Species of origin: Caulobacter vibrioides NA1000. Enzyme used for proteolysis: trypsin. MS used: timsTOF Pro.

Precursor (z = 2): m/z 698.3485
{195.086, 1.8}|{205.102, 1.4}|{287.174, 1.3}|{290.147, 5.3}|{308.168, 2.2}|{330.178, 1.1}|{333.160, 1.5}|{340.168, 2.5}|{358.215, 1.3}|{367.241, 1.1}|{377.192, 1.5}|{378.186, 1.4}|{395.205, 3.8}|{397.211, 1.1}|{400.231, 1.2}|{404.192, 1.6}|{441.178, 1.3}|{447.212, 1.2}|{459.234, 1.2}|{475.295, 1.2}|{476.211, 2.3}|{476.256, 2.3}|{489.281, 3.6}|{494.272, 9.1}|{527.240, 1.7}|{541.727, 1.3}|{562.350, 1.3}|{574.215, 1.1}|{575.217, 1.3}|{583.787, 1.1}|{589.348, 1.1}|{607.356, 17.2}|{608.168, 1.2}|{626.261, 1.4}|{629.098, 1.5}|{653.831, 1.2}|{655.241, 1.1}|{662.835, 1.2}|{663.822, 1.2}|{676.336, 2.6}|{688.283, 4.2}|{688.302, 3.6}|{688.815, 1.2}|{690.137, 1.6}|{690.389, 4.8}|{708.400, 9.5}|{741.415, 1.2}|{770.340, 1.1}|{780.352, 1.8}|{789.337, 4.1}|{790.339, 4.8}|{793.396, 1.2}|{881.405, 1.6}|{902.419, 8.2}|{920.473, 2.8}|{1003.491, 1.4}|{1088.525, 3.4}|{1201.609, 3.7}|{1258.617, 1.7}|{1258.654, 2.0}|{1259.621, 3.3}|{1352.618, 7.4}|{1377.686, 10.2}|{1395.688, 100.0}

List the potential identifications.
#1 HGLSVLTPDADDR | very high, 99%

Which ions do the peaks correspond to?
b2 195.086, y2 290.147, b3 308.168, b4-H2O 377.192, b4 395.205, y4 476.211, b5-H2O 476.256, b5 494.272, y5-NH3 574.215, b6-H2O 589.348, b6 607.356, y6 688.283, b7-H2O 690.389, b7 708.400, y7 789.337, y8 902.419, b9 920.473, y10 1088.525, y11 1201.609, y12 1258.617, parent 1395.688

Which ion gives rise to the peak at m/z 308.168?
The ion b3 accounts for m/z 308.168: the first 3 residues (HGL), charge 1+.